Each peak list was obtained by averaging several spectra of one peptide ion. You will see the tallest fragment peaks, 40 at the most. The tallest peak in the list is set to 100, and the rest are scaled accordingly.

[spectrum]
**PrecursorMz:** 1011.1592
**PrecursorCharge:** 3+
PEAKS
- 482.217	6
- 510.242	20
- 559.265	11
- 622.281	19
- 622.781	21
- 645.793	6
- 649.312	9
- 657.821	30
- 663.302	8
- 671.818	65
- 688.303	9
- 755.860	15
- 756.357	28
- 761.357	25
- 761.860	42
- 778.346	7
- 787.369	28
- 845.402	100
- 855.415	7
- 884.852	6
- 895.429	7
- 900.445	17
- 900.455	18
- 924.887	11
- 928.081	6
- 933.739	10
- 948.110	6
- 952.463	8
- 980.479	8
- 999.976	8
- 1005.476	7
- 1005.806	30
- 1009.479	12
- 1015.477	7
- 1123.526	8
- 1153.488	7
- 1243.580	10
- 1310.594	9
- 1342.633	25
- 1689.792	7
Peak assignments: 510.242 = y4 | 980.479 = y8 | 761.357 = y13^2 | 1689.792 = y15 | 845.402 = y15^2 | 559.265 = b5 | 688.303 = b6 | 787.369 = b7 | 900.455 = b8 | 1015.477 = b9 | 622.281 = b11^2 | 1342.633 = b12 | 671.818 = b12^2 | 755.860 = b14^2 | 999.976 = y18-18^2 | 663.302 = b12-17^2 | 1005.476 = p-17^3 | 482.217 = int. PAPTD | 622.781 = b11^2 isotope | 761.860 = y13^2 isotope
Potential peptides: {"VSKEDEVLDNNVPAPTDEVDELIESFK": "90%"}
Elemental formula: C131H207N31O51
Calculated monoisotopic mass: 3030.4557 Da

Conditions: This one is from Zea mays. Fragmentation technique: CID.